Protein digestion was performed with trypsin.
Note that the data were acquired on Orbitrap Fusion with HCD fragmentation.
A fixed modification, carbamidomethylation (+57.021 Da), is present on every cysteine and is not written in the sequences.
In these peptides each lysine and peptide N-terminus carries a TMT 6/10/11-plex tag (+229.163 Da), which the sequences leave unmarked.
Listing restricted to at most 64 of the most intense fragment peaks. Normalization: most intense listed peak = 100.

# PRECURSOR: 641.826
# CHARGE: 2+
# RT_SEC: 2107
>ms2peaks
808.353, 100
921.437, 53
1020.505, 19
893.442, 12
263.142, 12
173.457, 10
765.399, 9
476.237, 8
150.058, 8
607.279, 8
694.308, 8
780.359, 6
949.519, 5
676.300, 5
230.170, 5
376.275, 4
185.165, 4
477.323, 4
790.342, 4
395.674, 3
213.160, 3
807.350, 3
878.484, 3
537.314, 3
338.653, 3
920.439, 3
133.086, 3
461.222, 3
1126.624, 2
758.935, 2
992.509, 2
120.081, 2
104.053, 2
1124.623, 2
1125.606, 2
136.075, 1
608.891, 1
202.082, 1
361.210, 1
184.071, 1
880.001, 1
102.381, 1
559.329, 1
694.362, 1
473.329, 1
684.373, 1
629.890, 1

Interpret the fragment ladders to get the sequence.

Charge 2+ and m/z 641.826 put the neutral mass of the precursor at 1281.637 Da.

Starting from a proton (1.007), the b series reads from the N-terminus:
b1 361.210: +360.203 = M with the terminal +229.16
b2 476.237: +115.027 = D
b3 607.279: +131.042 = M
b4 694.308: +87.029 = S
b5 808.353: +114.045 = N
b6 921.437: +113.084 = L/I
b7 1020.505: +99.068 = V
(MH+ - H2O) less the final b ion: 244.13 = a gap that fits F + P, or L/I + M (order open)

The steps fix MDMSNLV[244.13], where a mass stands for residues that they leave open. Each L may be isoleucine.

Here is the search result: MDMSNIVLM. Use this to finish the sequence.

- LM: calculated 244.125, observed 244.13
The whole peptide comes to 1281.633 Da, against 1281.637 measured.

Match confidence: 0.99
Peak identities: immonium M 104.053 | y1 150.058 | int(SN-H2O) 184.071 | int(IV-CO) 185.165 | int(SN) 202.082 | int(IV) 213.160 | whole tag 230.170 | y2 263.142 | b1 361.210 | b2 476.237 | b3 607.279 | b4-H2O 676.300 | b4 694.308 | a5 780.359 | b5-H2O 790.342 | b5 808.353 | a6 893.442 | b6 921.437 | a7 992.509 | b7 1020.505